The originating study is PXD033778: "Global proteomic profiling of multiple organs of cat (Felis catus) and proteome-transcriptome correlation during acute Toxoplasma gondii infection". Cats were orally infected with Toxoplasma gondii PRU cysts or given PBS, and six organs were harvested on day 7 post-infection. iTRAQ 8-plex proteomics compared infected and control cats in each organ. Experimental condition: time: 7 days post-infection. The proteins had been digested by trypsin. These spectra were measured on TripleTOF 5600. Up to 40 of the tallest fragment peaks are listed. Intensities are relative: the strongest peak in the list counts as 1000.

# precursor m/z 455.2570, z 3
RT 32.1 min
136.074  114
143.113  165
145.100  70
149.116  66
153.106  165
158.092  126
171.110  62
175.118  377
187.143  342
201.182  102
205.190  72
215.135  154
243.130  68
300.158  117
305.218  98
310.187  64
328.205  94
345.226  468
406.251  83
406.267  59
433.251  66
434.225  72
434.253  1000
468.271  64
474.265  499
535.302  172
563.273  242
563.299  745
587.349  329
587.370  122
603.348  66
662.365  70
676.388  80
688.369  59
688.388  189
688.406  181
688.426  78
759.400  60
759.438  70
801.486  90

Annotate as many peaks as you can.
175.118 y1 +R, 345.226 y3 +GI, 474.265 y4 +E, 587.349 y5 +L, 688.406 y6 +T, 801.486 y7 +L, 434.253 b1 +[+304.2054]-E, 563.299 b2 +E, 676.388 b3 +L, 158.092 y1-NH3, 406.267 a1, 535.302 a2, 300.158 internal LEG

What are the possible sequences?
[+304.2054]-EELTLEGIR - confident, 99%

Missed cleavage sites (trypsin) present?
None were missed.

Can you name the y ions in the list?
y1, y3, y4, y5, y6 and y7.

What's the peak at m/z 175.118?
Peak at m/z 175.118, assigned y1: the last residue (R), charge 1+.

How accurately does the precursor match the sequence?
Using the theoretical m/z of 455.2627, one obtains an error of -12.4 ppm.